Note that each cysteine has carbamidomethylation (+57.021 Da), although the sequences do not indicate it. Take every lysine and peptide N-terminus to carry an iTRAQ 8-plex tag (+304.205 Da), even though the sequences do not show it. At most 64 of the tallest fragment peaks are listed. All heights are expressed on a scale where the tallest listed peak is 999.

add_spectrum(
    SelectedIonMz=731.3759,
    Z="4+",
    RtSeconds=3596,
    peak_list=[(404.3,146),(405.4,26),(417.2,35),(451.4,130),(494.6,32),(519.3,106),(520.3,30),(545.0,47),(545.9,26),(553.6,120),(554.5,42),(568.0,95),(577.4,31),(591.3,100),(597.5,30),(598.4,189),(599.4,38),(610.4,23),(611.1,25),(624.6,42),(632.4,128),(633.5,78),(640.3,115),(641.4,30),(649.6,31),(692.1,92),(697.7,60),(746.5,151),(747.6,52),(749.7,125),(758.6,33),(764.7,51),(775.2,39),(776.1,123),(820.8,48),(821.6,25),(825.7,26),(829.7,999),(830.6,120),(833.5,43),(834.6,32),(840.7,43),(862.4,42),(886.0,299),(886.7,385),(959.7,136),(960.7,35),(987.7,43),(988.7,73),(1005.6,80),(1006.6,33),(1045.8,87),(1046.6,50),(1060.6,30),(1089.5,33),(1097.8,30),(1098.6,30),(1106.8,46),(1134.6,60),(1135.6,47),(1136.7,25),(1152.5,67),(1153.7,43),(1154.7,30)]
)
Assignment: VDLNSN[Deamidated]GFICDYELHELFK
Reliability: probable, 90%
PTMs: deamidation on N6
Molecular formula: C118[13C]14H200N30[15N]2O40S
Calculated mass: 2921.4731 Da
Error: +0.5 ppm
Matched intensity: 60%
Backbone bonds with an ion: 12 of 18
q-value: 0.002
Order taken from the database: N6-G7, Y12-L17
Peak identities: {"y1": 451.4, "y2": 598.4, "y8^2": 692.1, "y9^2": 749.7, "y10^2": 829.7, "y10^3": 553.6, "y11^2": 886.0, "y11^3": 591.3, "y12^2": 959.7, "y12^3": 640.3, "y14^2": 1045.8, "b1": 404.3, "b2": 519.3, "b3": 632.4, "b4": 746.5, "b5": 833.5, "b7": 1005.6, "b8-H2O": 1134.6, "b1 13C": 405.4, "b2 13C": 520.3, "y2 13C": 599.4, "b4 13C": 747.6, "b7 13C": 1006.6}

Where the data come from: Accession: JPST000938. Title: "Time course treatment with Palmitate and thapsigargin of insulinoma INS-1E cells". Sample species: Rattus rattus. Conditions of this sample: material: INS-1E insulinoma cells; strain: INS-1E. Proteins were digested with trypsin. MS/MS on LTQ Orbitrap Velos, fragmentation by CID. Fragment masses are of low resolution, good to about 0.5 m/z.